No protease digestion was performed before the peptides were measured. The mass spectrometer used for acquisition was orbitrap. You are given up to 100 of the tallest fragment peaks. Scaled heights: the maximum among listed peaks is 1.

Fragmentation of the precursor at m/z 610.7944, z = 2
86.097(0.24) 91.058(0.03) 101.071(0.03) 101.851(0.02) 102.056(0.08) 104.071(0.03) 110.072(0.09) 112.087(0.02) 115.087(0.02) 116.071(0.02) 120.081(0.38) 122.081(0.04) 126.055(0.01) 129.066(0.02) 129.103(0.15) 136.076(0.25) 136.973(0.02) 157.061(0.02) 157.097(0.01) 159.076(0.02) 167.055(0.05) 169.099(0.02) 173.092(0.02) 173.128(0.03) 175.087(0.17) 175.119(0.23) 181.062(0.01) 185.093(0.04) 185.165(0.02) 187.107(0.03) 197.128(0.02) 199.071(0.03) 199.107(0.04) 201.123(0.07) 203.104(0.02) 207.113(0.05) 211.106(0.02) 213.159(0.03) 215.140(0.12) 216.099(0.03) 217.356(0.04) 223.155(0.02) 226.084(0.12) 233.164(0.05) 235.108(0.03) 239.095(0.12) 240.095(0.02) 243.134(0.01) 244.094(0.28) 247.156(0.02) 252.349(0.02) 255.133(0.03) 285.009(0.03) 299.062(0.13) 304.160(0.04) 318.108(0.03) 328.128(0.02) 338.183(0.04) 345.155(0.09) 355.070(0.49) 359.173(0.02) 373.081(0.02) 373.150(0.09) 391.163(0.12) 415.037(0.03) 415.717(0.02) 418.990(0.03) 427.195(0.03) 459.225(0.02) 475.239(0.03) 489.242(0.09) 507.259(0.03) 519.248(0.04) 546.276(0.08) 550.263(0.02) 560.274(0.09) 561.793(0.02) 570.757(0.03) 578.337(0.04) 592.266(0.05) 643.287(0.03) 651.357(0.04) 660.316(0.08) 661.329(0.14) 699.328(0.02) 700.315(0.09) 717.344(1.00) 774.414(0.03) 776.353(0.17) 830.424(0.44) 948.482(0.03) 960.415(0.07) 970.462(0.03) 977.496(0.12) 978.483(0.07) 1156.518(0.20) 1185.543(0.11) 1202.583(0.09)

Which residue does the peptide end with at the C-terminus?
That is arginine (R).

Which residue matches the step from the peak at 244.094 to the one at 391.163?
A residue mass of 147.068, that of phenylalanine (F), matches the observed gap of 147.069.

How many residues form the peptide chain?
10 residues.

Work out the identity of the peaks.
{"175.12": "y_1 +R", "338.18": "y_2 +Y", "475.24": "y_3 +H", "546.28": "y_4 +A", "660.32": "y_5 +N", "717.34": "y_6 +G", "359.17": "y_6^2+", "830.42": "y_7 +I", "415.72": "y_7^2+", "977.50": "y_8 +F", "489.24": "y_8^2+", "244.09": "b_2 +EN", "391.16": "b_3 +F", "643.29": "y_5-NH3", "700.32": "y_6-NH3", "226.08": "b_2-H2O", "373.15": "b_3-H2O", "102.06": "a_1", "216.10": "a_2", "86.10": "L/I immonium", "110.07": "H immonium", "112.09": "R-NH3 immonium", "120.08": "F immonium", "136.08": "Y immonium"}

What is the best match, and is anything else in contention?
ENFIGNAHYR, 99%

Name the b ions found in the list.
b2 and b3.

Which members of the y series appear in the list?
y1, y2, y3, y4, y5, y6, y7 and y8.

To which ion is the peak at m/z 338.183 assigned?
The ion at m/z 338.183 is y_2, corresponding to the last 2 residues (YR), charge 1+.

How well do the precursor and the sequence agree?
Taking 610.7940 as the calculated m/z, the error equals +0.7 ppm.